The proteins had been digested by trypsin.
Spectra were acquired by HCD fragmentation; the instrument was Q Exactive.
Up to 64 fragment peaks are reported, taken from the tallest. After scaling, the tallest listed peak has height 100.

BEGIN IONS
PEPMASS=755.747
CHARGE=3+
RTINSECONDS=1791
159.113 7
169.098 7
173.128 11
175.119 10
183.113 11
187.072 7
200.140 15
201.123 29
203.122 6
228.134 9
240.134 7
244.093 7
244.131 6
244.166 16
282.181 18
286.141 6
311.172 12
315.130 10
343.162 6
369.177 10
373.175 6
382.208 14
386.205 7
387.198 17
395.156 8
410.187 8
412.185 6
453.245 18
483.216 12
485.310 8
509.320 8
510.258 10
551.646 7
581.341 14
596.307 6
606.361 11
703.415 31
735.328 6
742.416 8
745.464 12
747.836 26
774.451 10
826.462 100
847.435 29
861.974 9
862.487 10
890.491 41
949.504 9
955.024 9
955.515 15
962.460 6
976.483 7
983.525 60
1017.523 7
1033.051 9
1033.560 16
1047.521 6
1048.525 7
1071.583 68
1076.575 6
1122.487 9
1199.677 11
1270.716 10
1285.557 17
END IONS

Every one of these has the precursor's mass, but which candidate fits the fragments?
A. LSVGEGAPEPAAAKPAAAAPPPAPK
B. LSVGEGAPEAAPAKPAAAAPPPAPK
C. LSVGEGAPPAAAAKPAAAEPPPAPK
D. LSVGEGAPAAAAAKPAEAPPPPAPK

Option D: LSVGEGAPAAAAAKPAEAPPPPAPK. Matched b and y ion counts: 10 for A, 10 for B, 10 for C and 15 for D.

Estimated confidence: 99%
Assignments: 169.098 [int(AP)], 173.128 [a2+], 183.113 [b2-H2O+], 187.072 [int(GE)], 200.140 [int(AK)], 201.123 [b2+], 240.134 [int(APA)], 244.093 [int(GEG)], 244.131 [int(SVG)], 244.166 [y2+], 282.181 [b3-H2O+], 286.141 [int(VGE)], 311.172 [int(APAA)], 315.130 [int(GEGA)], 343.162 [int(VGEG)], 369.177 [int(PAEA)], 382.208 [int(PAAAA)], 453.245 [int(PAAAAA)], 596.307 [b7-H2O+], 606.361 [y6+], 703.415 [y7+], 742.416 [y16++], 774.451 [y8+], 826.462 [y18++], 861.974 [y19++], 890.491 [y20++], 983.525 [y22++], 1033.051 [y23++], 1033.560 [y23++ isotope], 1071.583 [y11+], 1076.575 [y24++], 1199.677 [y12+], 1270.716 [y13+]